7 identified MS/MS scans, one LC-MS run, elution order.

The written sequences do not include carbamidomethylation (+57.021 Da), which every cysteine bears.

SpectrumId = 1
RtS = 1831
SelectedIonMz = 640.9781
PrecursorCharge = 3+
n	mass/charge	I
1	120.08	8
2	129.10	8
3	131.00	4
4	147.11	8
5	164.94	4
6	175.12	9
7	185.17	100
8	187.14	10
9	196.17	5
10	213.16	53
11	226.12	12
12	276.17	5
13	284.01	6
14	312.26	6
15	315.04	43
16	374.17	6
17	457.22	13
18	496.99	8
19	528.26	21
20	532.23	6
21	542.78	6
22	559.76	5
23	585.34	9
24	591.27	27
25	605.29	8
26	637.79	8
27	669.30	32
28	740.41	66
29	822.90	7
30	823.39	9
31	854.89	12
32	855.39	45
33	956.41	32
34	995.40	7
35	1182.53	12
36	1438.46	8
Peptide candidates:
1. LVFKDHPQGTEPDM[Oxidation]YK (confidence 0.90)
Bond coverage: 6 of 15
Ions assigned: 147.11 (y1); 457.22 (y3); 669.30 (y5); 956.41 (y8); 591.27 (y10++); 854.89 (y14++); 213.16 (b2); 740.41 (b6); 129.10 (y1-H2O); 822.90 (y14-CH4SO++); 585.34 (b5-H2O); 185.17 (a2); 226.12 (int. PQ); 276.17 (int. FK); 528.26 (int. FKDH); 120.08 (immonium F); 823.39 (y14-CH4SO++ isotope)

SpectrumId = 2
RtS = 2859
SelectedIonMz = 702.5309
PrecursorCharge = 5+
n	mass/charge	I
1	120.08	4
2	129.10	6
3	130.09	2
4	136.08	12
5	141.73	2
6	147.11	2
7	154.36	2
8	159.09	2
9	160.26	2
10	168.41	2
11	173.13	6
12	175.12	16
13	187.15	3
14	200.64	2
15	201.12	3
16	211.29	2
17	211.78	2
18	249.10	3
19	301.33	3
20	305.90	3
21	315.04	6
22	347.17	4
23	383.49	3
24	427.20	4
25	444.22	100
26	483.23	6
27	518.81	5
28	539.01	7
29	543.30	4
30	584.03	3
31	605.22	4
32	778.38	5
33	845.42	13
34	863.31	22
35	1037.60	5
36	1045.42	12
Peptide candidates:
1. KDDMDEEISIYDGRWEIEELKENQVPGDR (confidence 0.90)
Bond coverage: 7 of 28
Ions assigned: 175.12 (y1); 347.17 (y3); 444.22 (y4); 543.30 (y5); 778.38 (y19+++); 605.22 (b5); 863.31 (b7); 427.20 (y4-NH3); 1045.42 (b9-H2O); 173.13 (int. IS-CO); 201.12 (int. IS); 136.08 (immonium Y); 159.09 (immonium W)

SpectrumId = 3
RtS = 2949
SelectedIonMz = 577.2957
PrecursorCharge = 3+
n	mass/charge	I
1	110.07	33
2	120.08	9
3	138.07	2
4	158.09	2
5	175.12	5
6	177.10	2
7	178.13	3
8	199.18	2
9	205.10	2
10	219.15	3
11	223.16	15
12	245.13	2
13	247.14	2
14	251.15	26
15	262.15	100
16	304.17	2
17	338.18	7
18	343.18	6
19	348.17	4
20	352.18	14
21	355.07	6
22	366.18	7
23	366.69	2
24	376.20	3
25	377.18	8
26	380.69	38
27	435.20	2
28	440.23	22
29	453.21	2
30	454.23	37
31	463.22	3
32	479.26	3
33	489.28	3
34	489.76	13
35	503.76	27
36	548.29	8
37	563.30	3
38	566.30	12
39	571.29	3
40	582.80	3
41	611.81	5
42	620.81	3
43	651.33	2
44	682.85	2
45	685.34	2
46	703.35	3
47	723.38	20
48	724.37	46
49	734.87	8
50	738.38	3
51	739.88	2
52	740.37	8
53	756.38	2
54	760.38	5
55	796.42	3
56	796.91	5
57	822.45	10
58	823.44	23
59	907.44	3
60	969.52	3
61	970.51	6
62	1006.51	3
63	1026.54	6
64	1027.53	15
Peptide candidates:
1. HLDLSHGFVFSLN[Deamidated]SR (confidence 0.99)
Bond coverage: 13 of 14
Ions assigned: 175.12 (y1); 262.15 (y2); 377.18 (y3); 724.37 (y6); 823.44 (y7); 970.51 (y8); 1027.53 (y9); 582.80 (y10++); 682.85 (y12++); 740.37 (y13++); 796.91 (y14++); 251.15 (b2); 366.18 (b3); 479.26 (b4); 566.30 (b5); 703.35 (b6); 352.18 (b6++); 760.38 (b7); 380.69 (b7++); 907.44 (b8); 454.23 (b8++); 1006.51 (b9); 503.76 (b9++); 620.81 (b11++); 734.87 (b13++); 158.09 (y1-NH3); 245.13 (y2-NH3); 348.17 (b3-H2O); 548.29 (b5-H2O); 685.34 (b6-H2O); 343.18 (b6-H2O++); 611.81 (b11-H2O++); 223.16 (a2); 338.18 (a3); 571.29 (p-H2O+++); 177.10 (int. GF-CO); 205.10 (int. GF); 219.15 (int. FV-CO); 247.14 (int. FV); 304.17 (int. GFV); 453.21 (int. DLSH); 463.22 (int. FSLN[Deamidated]); 110.07 (immonium H); 120.08 (immonium F)

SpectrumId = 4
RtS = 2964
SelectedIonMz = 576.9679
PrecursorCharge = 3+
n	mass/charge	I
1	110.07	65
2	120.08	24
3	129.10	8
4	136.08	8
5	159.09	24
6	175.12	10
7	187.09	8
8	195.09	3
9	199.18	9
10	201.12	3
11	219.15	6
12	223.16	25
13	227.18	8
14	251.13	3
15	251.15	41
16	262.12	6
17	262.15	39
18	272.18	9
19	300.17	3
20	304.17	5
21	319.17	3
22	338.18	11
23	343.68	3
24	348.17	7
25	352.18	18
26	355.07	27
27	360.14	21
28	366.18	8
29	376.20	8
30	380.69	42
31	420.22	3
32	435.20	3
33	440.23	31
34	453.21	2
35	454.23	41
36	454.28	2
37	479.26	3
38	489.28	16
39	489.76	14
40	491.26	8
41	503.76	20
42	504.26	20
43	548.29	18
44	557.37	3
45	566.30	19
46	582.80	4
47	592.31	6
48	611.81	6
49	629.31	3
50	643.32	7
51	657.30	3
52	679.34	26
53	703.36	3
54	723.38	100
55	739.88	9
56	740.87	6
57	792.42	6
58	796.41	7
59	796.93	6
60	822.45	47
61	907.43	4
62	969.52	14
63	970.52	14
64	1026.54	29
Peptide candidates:
1. HLDLSHGFVFSLNSR (confidence 0.99)
Bond coverage: 12 of 14
Ions assigned: 175.12 (y1); 262.15 (y2); 376.20 (y3); 489.28 (y4); 723.38 (y6); 822.45 (y7); 969.52 (y8); 1026.54 (y9); 739.88 (y13++); 251.15 (b2); 366.18 (b3); 479.26 (b4); 566.30 (b5); 703.36 (b6); 352.18 (b6++); 380.69 (b7++); 454.23 (b8++); 503.76 (b9++); 348.17 (b3-H2O); 548.29 (b5-H2O); 611.81 (b11-H2O++); 223.16 (a2); 338.18 (a3); 195.09 (int. HG); 201.12 (int. LS); 304.17 (int. GFV); 453.21 (int. DLSH); 110.07 (immonium H); 120.08 (immonium F); 504.26 (b9++ isotope); 970.52 (y8 isotope)

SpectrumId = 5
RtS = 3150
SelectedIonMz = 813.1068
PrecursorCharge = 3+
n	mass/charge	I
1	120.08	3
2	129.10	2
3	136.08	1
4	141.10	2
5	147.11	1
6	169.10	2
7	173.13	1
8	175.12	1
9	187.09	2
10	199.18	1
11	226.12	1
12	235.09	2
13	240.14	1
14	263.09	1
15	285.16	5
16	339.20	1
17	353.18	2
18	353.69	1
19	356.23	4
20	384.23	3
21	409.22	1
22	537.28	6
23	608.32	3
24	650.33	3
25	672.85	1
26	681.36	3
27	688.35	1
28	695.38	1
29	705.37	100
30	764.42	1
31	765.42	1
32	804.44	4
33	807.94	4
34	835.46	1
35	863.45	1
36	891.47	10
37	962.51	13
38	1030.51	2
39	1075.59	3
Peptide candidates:
1. LGNVNTLGLDHNLLASVPAGAFSR picked at isotope +1 (confidence 0.90)
Bond coverage: 11 of 23
Ions assigned: 175.12 (y1); 409.22 (y3); 537.28 (y5); 608.32 (y6); 705.37 (y7); 353.18 (y7++); 804.44 (y8); 891.47 (y9); 962.51 (y10); 1075.59 (y11); 285.16 (b3); 384.23 (b4); 681.36 (b13++); 688.35 (y7-NH3); 695.38 (b7-NH3); 672.85 (b13-NH3++); 764.42 (b15-H2O++); 807.94 (b16-H2O++); 356.23 (a4); 141.10 (int. PA-CO); 169.10 (int. PA); 226.12 (int. PAG); 120.08 (immonium F)

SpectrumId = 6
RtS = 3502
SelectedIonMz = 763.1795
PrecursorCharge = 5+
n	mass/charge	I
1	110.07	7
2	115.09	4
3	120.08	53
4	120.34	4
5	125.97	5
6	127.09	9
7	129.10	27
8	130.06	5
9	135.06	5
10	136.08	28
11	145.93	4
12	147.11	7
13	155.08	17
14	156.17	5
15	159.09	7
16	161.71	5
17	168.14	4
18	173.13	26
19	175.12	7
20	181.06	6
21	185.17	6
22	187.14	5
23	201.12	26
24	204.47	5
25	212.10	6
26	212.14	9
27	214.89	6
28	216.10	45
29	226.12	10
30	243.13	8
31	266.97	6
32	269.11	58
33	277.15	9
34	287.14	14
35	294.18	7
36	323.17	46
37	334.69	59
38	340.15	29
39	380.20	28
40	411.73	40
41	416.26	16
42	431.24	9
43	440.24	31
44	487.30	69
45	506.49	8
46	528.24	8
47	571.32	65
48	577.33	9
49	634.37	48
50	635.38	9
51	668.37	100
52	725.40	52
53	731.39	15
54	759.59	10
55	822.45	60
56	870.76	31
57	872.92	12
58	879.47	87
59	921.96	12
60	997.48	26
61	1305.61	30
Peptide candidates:
1. MHAISGWQAFFPMHFQAFHPAVAPPQGPGPPELGR picked at isotope +1 (confidence 0.90)
Bond coverage: 9 of 34
Ions assigned: 175.12 (y1); 571.32 (y5); 668.37 (y6); 334.69 (y6++); 725.40 (y7); 822.45 (y8); 411.73 (y8++); 879.47 (y9); 440.24 (y9++); 269.11 (b2); 135.06 (b2++); 340.15 (b3); 870.76 (b23+++); 277.15 (y5-H2O++); 431.24 (y9-H2O++); 759.59 (p-NH3^5); 127.09 (int. GP-CO); 155.08 (int. GP); 173.13 (int. IS-CO); 201.12 (int. IS); 212.10 (int. GPG); 226.12 (int. PQ); 243.13 (int. EL); 323.17 (int. PPQ); 380.20 (int. PPQG); 110.07 (immonium H); 120.08 (immonium F); 159.09 (immonium W)

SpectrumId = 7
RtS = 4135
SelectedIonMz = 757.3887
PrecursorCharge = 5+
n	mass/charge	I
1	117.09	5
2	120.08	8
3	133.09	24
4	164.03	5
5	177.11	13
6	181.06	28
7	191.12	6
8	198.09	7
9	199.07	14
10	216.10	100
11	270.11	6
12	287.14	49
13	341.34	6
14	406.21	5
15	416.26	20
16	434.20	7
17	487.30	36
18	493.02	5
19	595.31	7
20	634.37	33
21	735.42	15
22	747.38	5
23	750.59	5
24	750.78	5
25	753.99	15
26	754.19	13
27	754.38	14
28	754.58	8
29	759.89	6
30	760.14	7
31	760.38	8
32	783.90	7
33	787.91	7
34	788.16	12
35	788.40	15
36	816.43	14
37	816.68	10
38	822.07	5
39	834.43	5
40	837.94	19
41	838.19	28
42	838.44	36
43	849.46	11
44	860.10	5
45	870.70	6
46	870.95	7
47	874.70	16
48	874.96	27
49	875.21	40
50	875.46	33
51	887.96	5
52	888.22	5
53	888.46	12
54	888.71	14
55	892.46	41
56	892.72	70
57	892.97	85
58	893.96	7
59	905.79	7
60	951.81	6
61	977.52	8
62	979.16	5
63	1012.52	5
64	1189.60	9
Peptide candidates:
1. SQAFSLILAHHIMGAGFGFHNIKDPDQNTFAGLAR picked at isotope +1 (confidence 0.90)
Bond coverage: 12 of 34
Ions assigned: 416.26 (y4); 487.30 (y5); 634.37 (y6); 735.42 (y7); 849.46 (y8); 977.52 (y9); 1189.60 (y11); 595.31 (y11++); 822.07 (y23+++); 1012.52 (y28+++); 216.10 (b2); 287.14 (b3); 434.20 (b4); 198.09 (b2-H2O); 199.07 (b2-NH3); 270.11 (b3-NH3); 406.21 (a4); 120.08 (immonium F)

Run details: Sample source (organism): Homo sapiens. The protease here was trypsin. The experiment used HCD for fragmentation.